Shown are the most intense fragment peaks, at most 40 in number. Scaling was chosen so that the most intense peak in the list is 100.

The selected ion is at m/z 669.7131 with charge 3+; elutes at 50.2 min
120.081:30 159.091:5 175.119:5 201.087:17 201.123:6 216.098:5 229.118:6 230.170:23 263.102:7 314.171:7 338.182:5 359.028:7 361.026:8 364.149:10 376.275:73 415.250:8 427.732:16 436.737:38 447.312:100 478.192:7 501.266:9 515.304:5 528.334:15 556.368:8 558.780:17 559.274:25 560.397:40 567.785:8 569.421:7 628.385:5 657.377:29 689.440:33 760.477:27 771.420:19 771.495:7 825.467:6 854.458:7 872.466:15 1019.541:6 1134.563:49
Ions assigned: y1 +K[TMT6plex] = 376.275, y2 +A = 447.312, y3 +L = 560.397, y4 +E = 689.440, y5 +A = 760.477, b2 +[TMT6plex]-GQ = 415.250, b3 +L = 528.334, b4 +E = 657.377, b5 +N = 771.420, b6 +T = 872.466, b7 +F = 1019.541, b8 +D = 1134.563, b6-18 = 854.458, internal AE = 201.087, internal DI-28 = 201.123, internal NT = 216.098, internal DI = 229.118, internal FD = 263.102, internal IAE = 314.171, internal TFD = 364.149, internal NTFD = 478.192, immonium F = 120.081, intact tag = 230.170
ID: [TMT6plex]-GQLENTFDIAELAK[TMT6plex] (prob. 99%)
Modifications: a TMT 6/10/11-plex tag on the N-terminus and a TMT 6/10/11-plex tag on K14
Molecular formula: C84[13C]8H149N19[15N]2O28
Monoisotopic mass: 2006.1090 Da
Explained intensity: 75%
Cleavages seen: 12 of 13
Neutral mass: 2006.117 Da
Residues whose order the peaks leave open: G1-Q2

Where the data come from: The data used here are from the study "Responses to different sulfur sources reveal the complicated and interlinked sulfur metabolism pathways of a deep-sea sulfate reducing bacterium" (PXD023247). Source organism: Oceanidesulfovibrio marinus. Recorded for this sample: run type: fraction series; strain: CS1; material: cells. Protein cleavage by trypsin. MS2 spectra: HCD, acquired on Q Exactive Plus.